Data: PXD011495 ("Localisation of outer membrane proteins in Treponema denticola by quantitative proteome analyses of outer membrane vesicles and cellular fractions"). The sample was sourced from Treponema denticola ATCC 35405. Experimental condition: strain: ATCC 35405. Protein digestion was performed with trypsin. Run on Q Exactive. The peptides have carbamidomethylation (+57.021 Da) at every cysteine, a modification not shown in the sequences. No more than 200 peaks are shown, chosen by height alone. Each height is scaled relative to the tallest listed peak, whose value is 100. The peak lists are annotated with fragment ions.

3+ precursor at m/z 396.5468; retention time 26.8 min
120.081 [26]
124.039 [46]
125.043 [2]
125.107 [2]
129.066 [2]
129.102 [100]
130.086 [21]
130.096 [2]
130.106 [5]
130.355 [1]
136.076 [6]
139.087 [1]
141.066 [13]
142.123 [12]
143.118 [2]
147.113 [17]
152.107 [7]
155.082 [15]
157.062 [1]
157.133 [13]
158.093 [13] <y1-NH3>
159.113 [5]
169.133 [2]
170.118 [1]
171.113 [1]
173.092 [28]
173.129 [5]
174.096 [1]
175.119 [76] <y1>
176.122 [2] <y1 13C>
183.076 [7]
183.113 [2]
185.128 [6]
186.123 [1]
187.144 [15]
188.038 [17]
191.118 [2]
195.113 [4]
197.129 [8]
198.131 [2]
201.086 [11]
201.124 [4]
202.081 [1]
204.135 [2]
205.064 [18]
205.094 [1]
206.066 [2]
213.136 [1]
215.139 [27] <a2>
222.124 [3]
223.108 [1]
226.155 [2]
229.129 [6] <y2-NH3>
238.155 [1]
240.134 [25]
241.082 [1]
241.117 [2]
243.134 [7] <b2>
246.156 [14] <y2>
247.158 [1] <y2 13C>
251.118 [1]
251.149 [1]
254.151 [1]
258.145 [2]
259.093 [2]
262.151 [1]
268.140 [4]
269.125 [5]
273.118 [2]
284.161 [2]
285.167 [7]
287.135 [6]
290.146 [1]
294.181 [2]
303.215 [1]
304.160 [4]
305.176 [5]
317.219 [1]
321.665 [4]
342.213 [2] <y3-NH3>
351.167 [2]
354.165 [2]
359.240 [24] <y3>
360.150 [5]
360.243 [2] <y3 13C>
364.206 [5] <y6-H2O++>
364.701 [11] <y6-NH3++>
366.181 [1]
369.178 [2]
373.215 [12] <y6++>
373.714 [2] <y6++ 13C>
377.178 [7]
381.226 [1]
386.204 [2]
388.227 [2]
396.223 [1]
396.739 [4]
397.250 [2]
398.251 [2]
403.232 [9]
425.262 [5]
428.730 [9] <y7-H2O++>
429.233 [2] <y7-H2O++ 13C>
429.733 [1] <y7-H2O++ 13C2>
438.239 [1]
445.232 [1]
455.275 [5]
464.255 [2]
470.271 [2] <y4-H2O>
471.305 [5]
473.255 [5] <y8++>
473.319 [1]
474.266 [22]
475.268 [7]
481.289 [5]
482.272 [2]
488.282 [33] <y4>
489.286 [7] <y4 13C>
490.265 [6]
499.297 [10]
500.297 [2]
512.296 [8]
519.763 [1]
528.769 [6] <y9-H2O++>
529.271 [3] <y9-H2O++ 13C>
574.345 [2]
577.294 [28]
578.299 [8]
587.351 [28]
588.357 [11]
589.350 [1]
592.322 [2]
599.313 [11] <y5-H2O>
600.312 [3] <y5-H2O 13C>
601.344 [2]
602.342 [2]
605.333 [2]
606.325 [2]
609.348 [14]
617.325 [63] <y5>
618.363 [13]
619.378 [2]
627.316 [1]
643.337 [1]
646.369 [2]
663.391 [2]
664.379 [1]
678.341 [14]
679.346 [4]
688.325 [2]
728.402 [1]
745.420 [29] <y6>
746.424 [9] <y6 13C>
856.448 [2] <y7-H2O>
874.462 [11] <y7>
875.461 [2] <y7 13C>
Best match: IEAEKEELAR [confident]
Molecular formula: C50H86N14O19 | Calculated mass: 1186.6194 Da | Intensity explained: 33% | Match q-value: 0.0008 | Protein: TPR domain protein (TDE_1127, Q73NM5) | Protein's organism: Treponema denticola